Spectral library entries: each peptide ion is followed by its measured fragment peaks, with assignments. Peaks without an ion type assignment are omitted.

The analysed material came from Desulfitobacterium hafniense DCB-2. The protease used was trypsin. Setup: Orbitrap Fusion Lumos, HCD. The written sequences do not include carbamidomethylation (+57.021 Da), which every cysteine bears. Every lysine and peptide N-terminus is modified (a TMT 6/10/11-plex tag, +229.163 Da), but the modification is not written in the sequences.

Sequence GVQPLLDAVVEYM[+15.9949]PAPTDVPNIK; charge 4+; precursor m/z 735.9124
- (136.077, 10) = imm(Y)
- (212.105, 18) = int(PN)
- (229.120, 15) = int(LD)
- (230.172, 14) = whole tag
- (245.097, 7) = int(M[+15.9949]P)
- (296.127, 10) = int(PTD-H2O)
- (311.109, 9) = int(YM[+15.9949])
- (314.137, 35) = int(PTD)
- (316.135, 6) = int(M[+15.9949]PA)
- (342.221, 7) = y4-NH3 2+
- (350.735, 19) = y4 2+
- (376.279, 44) = y1
- (385.212, 12) = int(DAVV)
- (386.264, 17) = b2
- (392.185, 6) = int(VEY)
- (413.207, 8) = int(PTDV)
- (439.259, 21) = int(PLLD)
- (482.229, 9) = int(PAPTD)
- (489.364, 21) = y2
- (514.323, 100) = b3
- (603.409, 21) = y3
- (700.462, 63) = y4
- (724.462, 23) = b5
- (952.574, 16) = b7
- (1023.612, 17) = b8
- (1112.660, 11) = y8
- (1122.681, 10) = b9
Confidence in the match: almost certain, 99%

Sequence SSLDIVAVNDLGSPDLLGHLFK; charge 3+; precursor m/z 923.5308
- (110.072, 10) = imm(H)
- (120.081, 10) = imm(F)
- (213.088, 18) = int(PD)
- (230.078, 9) = int(ND)
- (230.171, 32) = whole tag
- (285.157, 9) = int(AVN)
- (300.120, 8) = int(SPD)
- (376.277, 29) = y1
- (387.249, 10) = y4 2+
- (523.347, 49) = y2
- (632.348, 100) = b4
- (636.430, 32) = y3
- (745.432, 69) = b5
- (773.490, 16) = y4
- (830.512, 30) = y5
- (844.502, 42) = b6
- (915.538, 54) = b7
- (1014.609, 15) = b8
- (1243.678, 11) = b10
Confidence in the match: almost certain, 99%